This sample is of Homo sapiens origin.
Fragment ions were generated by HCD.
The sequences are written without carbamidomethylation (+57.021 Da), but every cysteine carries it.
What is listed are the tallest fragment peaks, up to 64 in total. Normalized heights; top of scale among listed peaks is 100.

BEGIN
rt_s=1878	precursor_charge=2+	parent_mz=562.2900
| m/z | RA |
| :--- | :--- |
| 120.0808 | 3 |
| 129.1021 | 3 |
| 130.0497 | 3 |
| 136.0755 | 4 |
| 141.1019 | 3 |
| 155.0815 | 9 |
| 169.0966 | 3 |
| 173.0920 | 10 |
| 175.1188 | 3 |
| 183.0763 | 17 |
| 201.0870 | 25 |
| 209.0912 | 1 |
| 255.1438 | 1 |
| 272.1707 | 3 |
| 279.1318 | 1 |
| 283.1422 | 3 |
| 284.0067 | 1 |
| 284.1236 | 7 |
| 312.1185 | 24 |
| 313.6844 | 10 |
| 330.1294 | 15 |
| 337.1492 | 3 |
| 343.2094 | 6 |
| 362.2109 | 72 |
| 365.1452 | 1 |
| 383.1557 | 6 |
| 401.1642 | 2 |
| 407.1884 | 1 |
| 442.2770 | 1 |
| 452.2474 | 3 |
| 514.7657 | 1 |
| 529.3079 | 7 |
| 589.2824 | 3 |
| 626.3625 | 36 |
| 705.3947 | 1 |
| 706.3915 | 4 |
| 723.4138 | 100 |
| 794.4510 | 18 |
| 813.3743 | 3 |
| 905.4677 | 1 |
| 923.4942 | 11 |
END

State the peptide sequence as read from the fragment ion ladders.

For the precursor at m/z 562.2900 in charge state 2+, the neutral mass is 1122.565 Da.

y ions: C-terminus first, starting mass water plus a proton (19.018):
y1 175.1188: +156.1010 = R
y2 272.1707: +97.0519 = P
y3 343.2094: +71.0387 = A
y4 442.2770: +99.0676 = V
y5 529.3079: +87.0309 = S
y6 626.3625: +97.0546 = P
y7 723.4138: +97.0513 = P
y8 794.4510: +71.0372 = A
y9 923.4942: +129.0432 = E
Interval from the last y ion to the full peptide (MH+): 200.08 = a gap that may be A + E (this step gives no order)

b series | from N-terminus | start H+ (1.007):
b2 201.0870: +200.0797 = a gap that may be A + E (this step gives no order)
b3 330.1294: +129.0424 = E
b4 401.1642: +71.0348 = A

Reading, N- to C-terminus: (200.0797 Da)EAPPSVAPR (unresolved stretches are given as masses).

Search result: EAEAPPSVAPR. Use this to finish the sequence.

- EA: calculated 200.080, observed 200.0797
Total: 1122.567 Da calculated, 1122.565 Da from the precursor.

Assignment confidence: 99%
Peak annotations:
141.1019,internal-AP-CO
169.0966,internal-AP
173.0920,a_2
175.1188,y_1
183.0763,b_2-H2O
201.0870,b_2
255.1438,y_2-NH3
272.1707,y_2
312.1185,b_3-H2O
313.6844,y_6 2+
330.1294,b_3
343.2094,y_3
362.2109,y_7 2+
383.1557,b_4-H2O
401.1642,b_4
442.2770,y_4
452.2474,internal-PPSVA
529.3079,y_5
626.3625,y_6
706.3915,y_7-NH3
723.4138,y_7
794.4510,y_8
923.4942,y_9